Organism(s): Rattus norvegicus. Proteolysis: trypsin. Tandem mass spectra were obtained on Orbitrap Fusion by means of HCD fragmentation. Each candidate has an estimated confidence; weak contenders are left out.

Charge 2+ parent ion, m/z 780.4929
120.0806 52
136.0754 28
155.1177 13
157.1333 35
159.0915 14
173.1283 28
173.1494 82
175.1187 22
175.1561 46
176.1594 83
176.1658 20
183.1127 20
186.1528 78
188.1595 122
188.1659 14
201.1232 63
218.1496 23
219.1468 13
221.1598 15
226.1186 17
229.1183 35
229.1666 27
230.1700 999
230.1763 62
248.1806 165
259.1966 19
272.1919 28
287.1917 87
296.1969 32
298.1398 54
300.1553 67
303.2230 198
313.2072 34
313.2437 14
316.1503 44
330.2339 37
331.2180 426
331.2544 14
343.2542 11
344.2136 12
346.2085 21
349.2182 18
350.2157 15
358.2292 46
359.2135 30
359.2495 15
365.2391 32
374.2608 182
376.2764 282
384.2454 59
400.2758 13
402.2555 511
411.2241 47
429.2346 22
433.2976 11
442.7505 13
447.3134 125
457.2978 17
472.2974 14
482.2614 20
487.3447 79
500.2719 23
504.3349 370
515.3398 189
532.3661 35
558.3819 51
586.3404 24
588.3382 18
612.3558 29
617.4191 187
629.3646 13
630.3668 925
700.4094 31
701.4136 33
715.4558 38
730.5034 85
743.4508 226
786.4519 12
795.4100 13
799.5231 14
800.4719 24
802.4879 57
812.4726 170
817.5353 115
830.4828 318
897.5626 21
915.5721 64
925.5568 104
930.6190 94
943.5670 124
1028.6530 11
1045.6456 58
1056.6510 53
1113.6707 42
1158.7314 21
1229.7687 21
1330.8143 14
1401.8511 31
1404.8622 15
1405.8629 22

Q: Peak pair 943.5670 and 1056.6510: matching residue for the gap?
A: Between the peaks lies a gap of 113.0840, matching leucine or isoleucine (L/I), for which the residue mass is 113.0841.

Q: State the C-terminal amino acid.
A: Residue: lysine (K).

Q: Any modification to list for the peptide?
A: Reportable modification: yes; a TMT 6/10/11-plex tag on the N-terminus and a TMT 6/10/11-plex tag on K11.

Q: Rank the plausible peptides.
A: (+229.16)-TAIDLSLLGAK(+229.16)
Reliability: confident, 99%
Could also be: nothing close

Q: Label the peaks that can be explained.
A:
intact tag	230.1700
b4	630.3668
b2	402.2555
b1	331.2180
y3	504.3349
b6	830.4828
y1	376.2764
b5	743.4508
a1	303.2230
b3	515.3398
y4	617.4191
a2	374.2608
b6-H2O	812.4726
y2	447.3134
b7	943.5670
y6	817.5353
b7-H2O	925.5568
y7	930.6190
y5	730.5034
a3	487.3447
internal AID	300.1553
a7	915.5721
internal LS	201.1232
b2-H2O	384.2454
y8	1045.6456
a6	802.4879
internal DLS-H2O	298.1398
b8	1056.6510
internal DLS	316.1503
b9	1113.6707
a5	715.4558
internal ID	229.1183
b4-H2O	612.3558
internal LS-CO	173.1283
internal IDLS	429.2346
y10	1229.7687
y9	1158.7314
internal LS-H2O	183.1127
y7-NH3^2	457.2978
y1-NH3	359.2495
y6-H2O	799.5231
a8	1028.6530

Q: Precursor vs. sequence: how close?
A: The m/z calculates to 780.4923, so the error is +0.8 ppm.

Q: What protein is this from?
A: F-actin monooxygenase (Mical3, A0A8I6A4K7), residues 101 to 111.